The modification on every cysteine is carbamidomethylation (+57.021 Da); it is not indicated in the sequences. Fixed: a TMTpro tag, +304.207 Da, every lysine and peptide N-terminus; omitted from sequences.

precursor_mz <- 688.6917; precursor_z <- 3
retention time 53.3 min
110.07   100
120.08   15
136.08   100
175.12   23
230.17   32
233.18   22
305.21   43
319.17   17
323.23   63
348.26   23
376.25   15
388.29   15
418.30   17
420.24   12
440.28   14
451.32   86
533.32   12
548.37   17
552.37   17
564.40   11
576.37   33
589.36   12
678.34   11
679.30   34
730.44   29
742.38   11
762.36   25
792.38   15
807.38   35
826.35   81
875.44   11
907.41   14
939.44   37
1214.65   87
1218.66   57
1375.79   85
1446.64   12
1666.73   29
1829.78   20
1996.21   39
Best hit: M[+15.9949]DGSDIVTCVNTK - 0.90
Molecular formula: C73[13C]14H148N18[15N]4O30S2 | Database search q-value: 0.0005 | Measured neutral mass: 2063.053 Da | Order not shown by the fragments: M1-D5, V7-N11
Peak identities:
110.07   100 [none]
120.08   15 [none]
136.08   100 [none]
175.12   23 [none]
230.17   32 [none]
233.18   22 [none]
305.21   43 [cleaved tag]
319.17   17 [none]
323.23   63 [none]
348.26   23 [none]
376.25   15 [none]
388.29   15 [none]
418.30   17 [none]
420.24   12 [none]
440.28   14 [none]
451.32   86 [y1]
533.32   12 [none]
548.37   17 [none]
552.37   17 [y2]
564.40   11 [none]
576.37   33 [none]
589.36   12 [none]
678.34   11 [none]
679.30   34 [none]
730.44   29 [none]
742.38   11 [none]
762.36   25 [b5-CH4SO]
792.38   15 [none]
807.38   35 [none]
826.35   81 [b5]
875.44   11 [b6-CH4SO]
907.41   14 [none]
939.44   37 [b6]
1214.65   87 [none]
1218.66   57 [none]
1375.79   85 [none]
1446.64   12 [none]
1666.73   29 [none]
1829.78   20 [none]
1996.21   39 [none]

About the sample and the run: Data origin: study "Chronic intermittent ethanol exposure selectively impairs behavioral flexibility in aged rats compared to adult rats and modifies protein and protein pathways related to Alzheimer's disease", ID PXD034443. The biological source of the sample is Rattus norvegicus. The digest was prepared with trypsin. Measurements were performed with Q Exactive HF as the instrument.